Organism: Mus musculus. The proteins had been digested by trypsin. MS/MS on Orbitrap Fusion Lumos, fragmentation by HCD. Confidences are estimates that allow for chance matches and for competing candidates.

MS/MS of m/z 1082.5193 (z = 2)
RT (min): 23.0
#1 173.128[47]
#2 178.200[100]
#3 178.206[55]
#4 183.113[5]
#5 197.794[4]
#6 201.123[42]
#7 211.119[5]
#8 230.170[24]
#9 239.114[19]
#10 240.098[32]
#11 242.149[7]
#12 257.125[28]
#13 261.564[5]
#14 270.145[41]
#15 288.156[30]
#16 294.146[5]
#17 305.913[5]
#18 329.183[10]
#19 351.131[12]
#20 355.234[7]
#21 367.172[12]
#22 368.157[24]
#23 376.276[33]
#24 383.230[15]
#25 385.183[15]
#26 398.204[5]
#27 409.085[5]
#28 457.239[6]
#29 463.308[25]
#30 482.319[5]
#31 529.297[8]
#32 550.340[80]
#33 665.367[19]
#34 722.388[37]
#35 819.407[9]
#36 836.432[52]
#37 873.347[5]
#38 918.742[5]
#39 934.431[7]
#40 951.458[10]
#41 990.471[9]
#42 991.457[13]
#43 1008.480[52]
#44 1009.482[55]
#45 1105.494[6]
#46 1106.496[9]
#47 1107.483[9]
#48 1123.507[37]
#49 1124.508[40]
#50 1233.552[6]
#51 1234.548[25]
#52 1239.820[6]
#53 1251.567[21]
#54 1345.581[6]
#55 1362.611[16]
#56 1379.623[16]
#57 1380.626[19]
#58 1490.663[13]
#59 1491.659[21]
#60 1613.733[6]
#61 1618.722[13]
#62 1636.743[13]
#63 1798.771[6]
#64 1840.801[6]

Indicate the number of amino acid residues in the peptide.
It contains 18 residues.

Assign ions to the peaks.
376.28: y1
463.31: y2
550.34: y3
665.37: y4
722.39: y5
836.43: y6
951.46: y7
1008.48: y8
1123.51: y9
1251.57: y10
1379.62: y11
201.12: b2
288.16: b3
529.30: b5
819.41: y6-17
934.43: y7-17
990.47: y8-18
991.46: y8-17
1105.49: y9-18
1233.55: y10-18
1234.55: y10-17
1490.66: y12-17
1618.72: y13-17
183.11: b2-18
270.15: b3-18
383.23: b4-18
173.13: a2
242.15: internal LQ
257.13: internal QQ
329.18: internal SLQ
385.18: internal QQQ
457.24: internal SLQQ
230.17: intact tag
1009.48: y8 iso1
1124.51: y9 iso1
1380.63: y11 iso1
1491.66: y12-17 iso1

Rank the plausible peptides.
SLSLQQQQQDGDNGDSSK[+229.1629]
Conf.: 99%
Also possible: none close

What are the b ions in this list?
b2, b3 and b5.

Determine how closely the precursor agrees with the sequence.
Calculation gives m/z 1082.5194, hence an error of -0.1 ppm.

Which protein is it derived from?
Ubiquitin carboxyl-terminal hydrolase 47 (Usp47, Q8BY87), residues 882 to 899.

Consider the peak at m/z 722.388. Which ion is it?
Peak at m/z 722.388, assigned y5: the last 5 residues (GDSSK), charge 1+.